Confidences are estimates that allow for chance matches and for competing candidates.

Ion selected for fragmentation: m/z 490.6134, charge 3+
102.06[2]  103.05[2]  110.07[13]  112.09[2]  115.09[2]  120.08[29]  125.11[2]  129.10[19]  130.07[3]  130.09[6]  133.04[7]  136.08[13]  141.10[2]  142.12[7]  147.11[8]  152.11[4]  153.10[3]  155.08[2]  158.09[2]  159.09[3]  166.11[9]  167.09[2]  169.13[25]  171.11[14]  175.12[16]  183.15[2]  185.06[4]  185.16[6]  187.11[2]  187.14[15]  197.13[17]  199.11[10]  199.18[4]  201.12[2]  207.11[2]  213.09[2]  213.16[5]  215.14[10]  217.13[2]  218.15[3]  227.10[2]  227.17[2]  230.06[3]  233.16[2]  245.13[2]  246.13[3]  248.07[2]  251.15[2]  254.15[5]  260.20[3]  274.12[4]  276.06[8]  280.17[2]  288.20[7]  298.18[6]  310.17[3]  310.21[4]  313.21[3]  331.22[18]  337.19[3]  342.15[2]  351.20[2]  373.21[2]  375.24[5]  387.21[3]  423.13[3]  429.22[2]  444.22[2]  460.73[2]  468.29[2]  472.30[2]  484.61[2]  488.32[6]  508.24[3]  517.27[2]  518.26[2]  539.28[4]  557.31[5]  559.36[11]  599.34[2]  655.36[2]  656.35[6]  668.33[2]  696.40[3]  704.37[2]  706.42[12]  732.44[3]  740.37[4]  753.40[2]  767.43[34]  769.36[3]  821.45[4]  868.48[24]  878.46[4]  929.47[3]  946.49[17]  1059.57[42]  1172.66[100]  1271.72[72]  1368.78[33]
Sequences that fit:
1. TPVLLC(cam)IGAVDRR (confidence 0.99)
Mods: carbamidomethylation on C6
Intensity explained: 56%
Bonds covered: 8 of 12
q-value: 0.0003
Species: Nematostella vectensis
Precursor neutral mass: 1468.818 Da
Fragment annotation: 112.09 R-NH3 immonium, 133.04 C(cam) immonium, 158.09 y1-NH3, 166.11 y2++, 169.13 internal PV-CO, 171.11 a2, 175.12 y1, 185.16 internal VL-CO, 197.13 internal PV, 199.11 b2, 199.18 internal LL-CO, 213.16 internal VL, 227.17 internal LL, 246.13 internal LC(cam)-CO, 274.12 internal LC(cam), 280.17 b3-H2O, 298.18 b3, 310.21 internal PVL, 313.21 y2-H2O, 331.22 y2, 337.19 y6++, 387.21 internal LLC(cam), 429.22 y3-NH3, 444.22 internal LC(cam)IG, 484.61 prec-H2O+++, 655.36 y6-H2O, 656.35 y6-NH3, 929.47 y8-NH3, 946.49 y8, 1059.57 y9, 1172.66 y10, 1271.72 y11, 1368.78 y12

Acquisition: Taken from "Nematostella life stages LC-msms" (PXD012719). This one is from Nematostella vectensis. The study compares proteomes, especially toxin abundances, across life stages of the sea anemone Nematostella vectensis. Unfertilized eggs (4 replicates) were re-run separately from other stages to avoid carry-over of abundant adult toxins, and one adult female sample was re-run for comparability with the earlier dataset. The sample was digested using trypsin. Mass spectrometer used: Q Exactive. Fragment peaks have been charge-reduced to 1+ wherever their charge could be determined.